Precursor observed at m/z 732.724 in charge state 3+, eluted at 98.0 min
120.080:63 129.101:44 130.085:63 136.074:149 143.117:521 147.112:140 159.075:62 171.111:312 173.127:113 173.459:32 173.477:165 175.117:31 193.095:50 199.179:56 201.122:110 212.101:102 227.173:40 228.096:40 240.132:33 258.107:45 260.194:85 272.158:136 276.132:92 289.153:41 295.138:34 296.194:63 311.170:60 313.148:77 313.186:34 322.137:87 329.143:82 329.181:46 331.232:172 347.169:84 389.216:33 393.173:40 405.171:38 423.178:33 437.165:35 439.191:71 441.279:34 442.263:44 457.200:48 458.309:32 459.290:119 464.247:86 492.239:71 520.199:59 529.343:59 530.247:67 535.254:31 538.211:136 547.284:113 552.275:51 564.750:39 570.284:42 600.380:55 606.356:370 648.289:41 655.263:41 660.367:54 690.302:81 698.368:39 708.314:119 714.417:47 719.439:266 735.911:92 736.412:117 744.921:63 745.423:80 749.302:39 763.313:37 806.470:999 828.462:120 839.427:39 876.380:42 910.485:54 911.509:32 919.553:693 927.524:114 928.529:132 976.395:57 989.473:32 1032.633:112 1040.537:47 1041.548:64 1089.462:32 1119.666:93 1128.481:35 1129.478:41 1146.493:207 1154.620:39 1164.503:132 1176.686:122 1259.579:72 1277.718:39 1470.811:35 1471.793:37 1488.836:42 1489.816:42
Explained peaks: immonium F at 120.080, y1-H2O+ at 129.101, y1-NH3+ at 130.085, immonium Y at 136.074, a2+ at 143.117, y1+ at 147.112, int. TG at 159.075, b2+ at 171.111, int. VT-CO at 173.127, int. II-CO at 199.179, int. VT at 201.122, int. PN at 212.101, int. II at 227.173, y2+ at 260.194, b3+ at 272.158, int. FQ at 276.132, int. PNT-H2O at 295.138, b4-H2O+ at 311.170, int. PNT at 313.148, int. QAL at 313.186, int. TGY at 322.137, b4+ at 329.181, y3+ at 331.232, int. FQA at 347.169, int. LFQ at 389.216, int. GYTD at 437.165, y4-H2O+ at 441.279, y4-NH3+ at 442.263, int. PNTGS at 457.200, y4+ at 459.290, a5+ at 464.247, b5+ at 492.239, int. PNTGSI at 570.284, y5+ at 606.356, b7-H2O+ at 690.302, b7+ at 708.314, y6+ at 719.439, y14-H2O++ at 735.911, y14-NH3++ at 736.412, y14++ at 744.921, y14++ isotope at 745.423, y7+ at 806.470, y8+ at 919.553, y9+ at 1032.633, y10+ at 1119.666, b12-H2O+ at 1146.493, b12+ at 1164.503, y11+ at 1176.686, b13-H2O+ at 1259.579, y14-H2O+ at 1470.811, y14-NH3+ at 1471.793, y14+ at 1488.836
Peptide candidates:
- AVTGYTDPNTGSIISLFQALK, high
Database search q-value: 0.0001
Neutral mass: 2195.150 Da
Stretches of unproven order: A1-V2, T6-D7, P8-T10

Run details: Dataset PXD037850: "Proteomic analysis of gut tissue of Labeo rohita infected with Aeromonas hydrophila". Organism(s): Labeo rohita. Sample details: material: intestine tissue; treatment: vehicle (PBS injection); time: 48 hours post infection. Digestion enzyme: trypsin. The peptide ions were fragmented by HCD; the mass spectrometer was Orbitrap Fusion.